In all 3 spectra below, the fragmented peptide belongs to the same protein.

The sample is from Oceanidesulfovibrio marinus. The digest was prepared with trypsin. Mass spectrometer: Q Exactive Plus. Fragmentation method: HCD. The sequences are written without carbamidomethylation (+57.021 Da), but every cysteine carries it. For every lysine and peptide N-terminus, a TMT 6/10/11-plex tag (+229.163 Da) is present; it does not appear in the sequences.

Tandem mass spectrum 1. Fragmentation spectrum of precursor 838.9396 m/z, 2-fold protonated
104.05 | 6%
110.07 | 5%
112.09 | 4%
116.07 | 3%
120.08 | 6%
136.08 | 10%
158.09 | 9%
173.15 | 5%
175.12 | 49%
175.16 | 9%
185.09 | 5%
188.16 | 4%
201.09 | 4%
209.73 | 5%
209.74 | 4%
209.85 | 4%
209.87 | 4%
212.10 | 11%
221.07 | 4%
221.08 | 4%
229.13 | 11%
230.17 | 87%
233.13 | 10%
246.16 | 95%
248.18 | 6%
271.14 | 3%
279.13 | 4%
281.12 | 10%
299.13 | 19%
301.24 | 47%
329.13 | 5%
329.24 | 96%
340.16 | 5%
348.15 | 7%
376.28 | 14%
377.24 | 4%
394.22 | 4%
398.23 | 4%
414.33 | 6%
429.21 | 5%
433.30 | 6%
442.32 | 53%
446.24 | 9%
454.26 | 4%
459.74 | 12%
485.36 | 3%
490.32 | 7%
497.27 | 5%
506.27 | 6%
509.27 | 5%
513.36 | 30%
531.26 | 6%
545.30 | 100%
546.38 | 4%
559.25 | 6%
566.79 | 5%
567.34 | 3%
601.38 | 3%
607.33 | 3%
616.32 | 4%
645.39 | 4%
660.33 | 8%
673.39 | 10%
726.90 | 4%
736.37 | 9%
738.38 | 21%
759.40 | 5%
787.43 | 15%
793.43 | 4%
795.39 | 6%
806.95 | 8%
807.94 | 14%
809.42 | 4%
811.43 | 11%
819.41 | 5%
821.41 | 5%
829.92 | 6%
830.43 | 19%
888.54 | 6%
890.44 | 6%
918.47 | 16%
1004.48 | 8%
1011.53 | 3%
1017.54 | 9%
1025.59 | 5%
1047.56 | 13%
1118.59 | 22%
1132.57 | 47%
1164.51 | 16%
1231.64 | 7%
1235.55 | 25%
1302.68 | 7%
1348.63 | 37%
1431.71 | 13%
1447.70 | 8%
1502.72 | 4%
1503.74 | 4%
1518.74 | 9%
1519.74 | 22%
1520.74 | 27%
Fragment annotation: {"175.12": "y1", "246.16": "y2", "446.24": "y4", "545.30": "y5", "660.33": "y6", "759.40": "y7", "890.44": "y8", "1004.48": "y9", "1164.51": "y10", "1235.55": "y11", "1348.63": "y12", "329.24": "b1", "442.32": "b2", "513.36": "b3", "673.39": "b4", "787.43": "b5", "918.47": "b6", "1017.54": "b7", "1132.57": "b8", "1231.64": "b9", "1302.68": "b10", "1431.71": "b11", "158.09": "y1-NH3", "229.13": "y2-NH3", "429.21": "y4-NH3", "301.24": "a1", "414.33": "a2", "485.36": "a3", "645.39": "a4", "830.43": "p-NH3++", "201.09": "int. AE", "104.05": "imm(M)", "112.09": "imm(R-NH3)", "230.17": "whole tag"}
Peptide matches:
1) VLACNMVDVAEAR (high, 99%)

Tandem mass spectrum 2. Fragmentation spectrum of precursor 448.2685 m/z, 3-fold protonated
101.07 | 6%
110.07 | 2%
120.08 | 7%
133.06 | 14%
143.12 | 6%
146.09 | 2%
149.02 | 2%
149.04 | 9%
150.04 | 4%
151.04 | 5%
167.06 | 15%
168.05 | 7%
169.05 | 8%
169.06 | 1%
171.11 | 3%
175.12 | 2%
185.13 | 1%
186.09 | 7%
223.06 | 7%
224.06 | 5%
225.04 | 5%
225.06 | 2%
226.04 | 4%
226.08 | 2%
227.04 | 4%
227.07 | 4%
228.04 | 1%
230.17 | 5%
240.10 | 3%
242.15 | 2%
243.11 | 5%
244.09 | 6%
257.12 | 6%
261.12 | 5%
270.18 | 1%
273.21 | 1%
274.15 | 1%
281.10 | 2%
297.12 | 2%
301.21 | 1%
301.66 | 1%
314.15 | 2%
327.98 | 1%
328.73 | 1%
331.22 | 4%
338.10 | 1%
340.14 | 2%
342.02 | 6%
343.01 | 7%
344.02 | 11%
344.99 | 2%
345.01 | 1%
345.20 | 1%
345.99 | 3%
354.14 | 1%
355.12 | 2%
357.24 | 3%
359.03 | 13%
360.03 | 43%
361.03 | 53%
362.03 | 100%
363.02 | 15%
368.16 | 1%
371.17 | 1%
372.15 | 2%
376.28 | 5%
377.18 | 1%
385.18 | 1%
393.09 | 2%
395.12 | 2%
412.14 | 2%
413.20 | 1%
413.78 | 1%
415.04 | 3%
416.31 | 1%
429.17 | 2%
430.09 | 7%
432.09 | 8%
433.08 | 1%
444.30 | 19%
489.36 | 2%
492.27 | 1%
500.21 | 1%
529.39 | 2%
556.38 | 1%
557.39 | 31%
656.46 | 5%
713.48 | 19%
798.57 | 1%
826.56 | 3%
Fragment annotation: {"133.06": "y1", "261.12": "y2", "331.22": "b1", "444.30": "b2", "557.39": "b3", "656.46": "b4", "713.48": "b5", "826.56": "b6", "243.11": "y2-H2O", "244.09": "y2-NH3", "371.17": "y3-H2O", "372.15": "y3-NH3", "429.17": "y4-NH3", "500.21": "y5-NH3", "416.31": "a2", "529.39": "a3", "798.57": "a6", "101.07": "imm(Q)", "230.17": "whole tag"}
Peptide matches:
1) TILVGLAGQQN (high, 99%)

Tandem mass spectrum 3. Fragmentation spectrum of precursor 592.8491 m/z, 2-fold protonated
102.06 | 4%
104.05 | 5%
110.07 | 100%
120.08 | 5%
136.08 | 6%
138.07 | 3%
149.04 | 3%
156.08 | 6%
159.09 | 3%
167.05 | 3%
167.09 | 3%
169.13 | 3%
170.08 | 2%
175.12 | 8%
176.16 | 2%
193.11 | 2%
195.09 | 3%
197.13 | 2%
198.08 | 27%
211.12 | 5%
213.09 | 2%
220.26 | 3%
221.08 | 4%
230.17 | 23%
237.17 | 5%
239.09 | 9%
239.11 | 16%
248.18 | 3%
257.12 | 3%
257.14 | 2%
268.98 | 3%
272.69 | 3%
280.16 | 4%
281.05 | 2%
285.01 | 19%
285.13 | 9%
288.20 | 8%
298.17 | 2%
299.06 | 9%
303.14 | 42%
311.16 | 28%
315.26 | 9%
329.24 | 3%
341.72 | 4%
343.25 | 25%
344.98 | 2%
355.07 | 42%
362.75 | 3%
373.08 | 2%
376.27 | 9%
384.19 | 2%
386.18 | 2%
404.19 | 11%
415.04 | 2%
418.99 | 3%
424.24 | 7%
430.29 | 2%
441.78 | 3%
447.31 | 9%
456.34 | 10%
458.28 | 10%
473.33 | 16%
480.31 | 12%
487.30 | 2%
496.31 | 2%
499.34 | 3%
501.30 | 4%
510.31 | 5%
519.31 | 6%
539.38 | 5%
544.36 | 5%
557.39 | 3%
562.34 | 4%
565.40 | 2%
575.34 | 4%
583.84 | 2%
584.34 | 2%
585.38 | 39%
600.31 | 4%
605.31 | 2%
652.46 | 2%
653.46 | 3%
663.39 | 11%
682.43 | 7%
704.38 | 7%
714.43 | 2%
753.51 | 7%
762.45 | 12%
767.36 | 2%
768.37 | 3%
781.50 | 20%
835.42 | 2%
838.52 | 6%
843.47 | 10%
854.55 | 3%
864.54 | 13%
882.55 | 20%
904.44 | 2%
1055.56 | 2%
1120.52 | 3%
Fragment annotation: {"303.14": "y2", "404.19": "y3", "600.31": "y5", "343.25": "b1", "456.34": "b2", "585.38": "b3", "682.43": "b4", "781.50": "b5", "882.55": "b6", "510.31": "b7++", "285.13": "y2-H2O", "386.18": "y3-H2O", "864.54": "b6-H2O", "501.30": "b7-H2O++", "315.26": "a1", "557.39": "a3", "753.51": "a5", "854.55": "a6", "583.84": "p-H2O++", "169.13": "int. PV-CO", "197.13": "int. PV", "211.12": "int. TH-CO", "239.11": "int. TH", "280.16": "int. PVT-H2O", "298.17": "int. PVT", "102.06": "imm(E)", "110.07": "imm(H)", "120.08": "imm(F)", "230.17": "whole tag", "584.34": "p-H2O++ M+1"}
Peptide matches:
1) LLEPVTHF (high, 99%)

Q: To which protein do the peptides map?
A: Ferrous iron transport protein B (feoB, A0ABX6NLI3).

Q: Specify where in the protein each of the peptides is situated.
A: TILVGLAGQQN (6-16), VLACNMVDVAEAR (115-127), LLEPVTHF (675-682).

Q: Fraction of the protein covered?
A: 32 of 835 residues, which is 4%.